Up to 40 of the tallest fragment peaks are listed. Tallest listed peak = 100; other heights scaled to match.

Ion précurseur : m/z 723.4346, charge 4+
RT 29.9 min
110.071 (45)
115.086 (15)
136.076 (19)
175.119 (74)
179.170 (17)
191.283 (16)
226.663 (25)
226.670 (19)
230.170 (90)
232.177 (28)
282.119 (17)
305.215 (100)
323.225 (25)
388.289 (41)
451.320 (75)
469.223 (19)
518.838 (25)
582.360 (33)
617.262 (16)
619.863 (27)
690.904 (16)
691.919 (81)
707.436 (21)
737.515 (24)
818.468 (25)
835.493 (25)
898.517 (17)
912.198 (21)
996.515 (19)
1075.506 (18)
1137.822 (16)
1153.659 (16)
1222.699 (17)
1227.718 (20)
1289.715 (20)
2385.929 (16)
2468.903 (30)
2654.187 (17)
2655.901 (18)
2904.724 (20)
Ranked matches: {"[TMTpro]-K[TMTpro]LADSDQASK[TMTpro]VQQQK[TMTpro]": "probable"}
Monoisotopic mass: 2889.7030 Da
Error: +2.2 ppm
Intensity explained: 27%
Bonds covered: 6 of 14
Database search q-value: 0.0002
Protein match: Nuclear mitotic apparatus protein 1 (NUMA1, Q14980)
Neutral mass: 2889.709 Da
Annotated peaks:
mz,ion
305.215,tag ion
451.320,y1
518.838,b4++
619.863,b6++
707.436,y3
737.515,b1
818.468,y4-NH3
835.493,y4

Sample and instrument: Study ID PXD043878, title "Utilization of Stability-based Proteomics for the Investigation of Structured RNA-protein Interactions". The sample comes from Homo sapiens. The sample: strain: LNCaP; material: nuclear lysate. Peptides were produced with trypsin as the protease. Precursors were fragmented using HCD; instrument: Orbitrap Exploris 480.